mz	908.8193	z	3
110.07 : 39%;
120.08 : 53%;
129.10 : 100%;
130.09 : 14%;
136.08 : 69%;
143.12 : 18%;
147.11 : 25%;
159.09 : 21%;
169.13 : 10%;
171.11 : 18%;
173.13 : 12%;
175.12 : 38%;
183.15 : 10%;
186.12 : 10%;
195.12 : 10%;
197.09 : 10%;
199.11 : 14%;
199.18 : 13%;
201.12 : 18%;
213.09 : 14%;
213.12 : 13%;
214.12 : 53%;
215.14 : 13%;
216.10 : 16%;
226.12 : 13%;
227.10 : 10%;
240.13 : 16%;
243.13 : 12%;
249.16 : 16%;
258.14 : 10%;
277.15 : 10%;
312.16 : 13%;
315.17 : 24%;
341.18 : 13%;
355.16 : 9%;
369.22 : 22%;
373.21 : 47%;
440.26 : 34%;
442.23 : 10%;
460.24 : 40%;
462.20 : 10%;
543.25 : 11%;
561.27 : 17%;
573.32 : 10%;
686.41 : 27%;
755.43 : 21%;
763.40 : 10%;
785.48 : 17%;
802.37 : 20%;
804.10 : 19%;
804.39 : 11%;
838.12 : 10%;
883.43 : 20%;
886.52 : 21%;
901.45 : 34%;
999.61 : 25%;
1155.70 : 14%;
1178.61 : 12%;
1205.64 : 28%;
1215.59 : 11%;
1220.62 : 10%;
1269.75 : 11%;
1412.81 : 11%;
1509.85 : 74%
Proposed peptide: VNTPGSVSDMKVPE(me)NGVLTVLISPEK [high]
Molecular formula: C119H202N30O40S; Calculated mass: 2723.4415 Da; Share of listed intensity explained: 49%; Order not fixed by the main ion series: V1-N2, P4-V12, G16-V17, P24-E25
Fragment assignments: y1-H2O (129.10), y14 (1509.85), b2 (214.12), y3 (373.21), y4 (460.24), y23²⁺ (1205.64), y6 (686.41), y9 (999.61), y1 (147.11), b3 (315.17), y14²⁺ (755.43), y8 (886.52), y23³⁺ (804.10), y7 (785.48), y11 (1155.70), y1-NH3 (130.09), int PGSV (341.18), b12 (1215.59), y12 (1269.75), y13 (1412.81), y2-H2O (258.14), y5 (573.32), a2 (186.12), int SDMK (462.20), b2-NH3 (197.09), y4-H2O (442.23), int PE(me)N (355.16)

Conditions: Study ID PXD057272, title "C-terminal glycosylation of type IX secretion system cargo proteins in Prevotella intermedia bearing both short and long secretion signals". The sample material stems from Prevotella intermedia ATCC 25611 = DSM 20706. Digestion of the proteins employed trypsin. Acquired on Orbitrap Fusion Lumos.